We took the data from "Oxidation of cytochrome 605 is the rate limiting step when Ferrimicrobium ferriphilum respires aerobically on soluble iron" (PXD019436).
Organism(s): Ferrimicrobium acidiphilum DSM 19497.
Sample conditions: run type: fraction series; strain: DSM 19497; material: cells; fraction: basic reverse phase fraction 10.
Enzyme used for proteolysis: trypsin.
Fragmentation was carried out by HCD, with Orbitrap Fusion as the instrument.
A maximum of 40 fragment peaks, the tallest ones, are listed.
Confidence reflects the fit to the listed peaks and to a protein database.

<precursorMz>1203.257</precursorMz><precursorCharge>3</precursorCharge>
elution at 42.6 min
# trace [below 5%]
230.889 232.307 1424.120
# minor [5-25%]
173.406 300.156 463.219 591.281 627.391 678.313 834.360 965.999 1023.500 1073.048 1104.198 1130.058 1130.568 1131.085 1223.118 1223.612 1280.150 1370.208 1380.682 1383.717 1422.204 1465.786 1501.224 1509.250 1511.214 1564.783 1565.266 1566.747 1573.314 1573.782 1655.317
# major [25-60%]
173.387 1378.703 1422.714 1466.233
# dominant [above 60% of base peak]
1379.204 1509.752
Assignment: GEIYQSSSPTLWDVDFQTAVAQAELEDRPVAGK (fairly confident)
Modifications: none | Calculated monoisotopic mass: 3606.7478 Da | Backbone bonds with an ion: 10 of 32 | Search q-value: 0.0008 | From protein: Valine--tRNA ligase (valS, A0A0D8FVX9) | Species: Ferrimicrobium acidiphilum | Precursor neutral mass: 3606.749 Da
Fragment annotation: 627.391 is y6+, 1383.717 is y13+, 1130.058 is y21++, 1223.118 is y22++, 1378.703 is y25++, 1422.204 is y26++, 1509.250 is y28++, 300.156 is b3+, 463.219 is b4+, 591.281 is b5+, 678.313 is b6+, 1465.786 is y14-NH3+, 1370.208 is y25-NH3++, 1564.783 is y29-NH3++, 834.360 is b8-H2O+, 1130.568 is y21++ 13C, 1223.612 is y22++ 13C, 1379.204 is y25++ 13C, 1422.714 is y26++ 13C, 1509.752 is y28++ 13C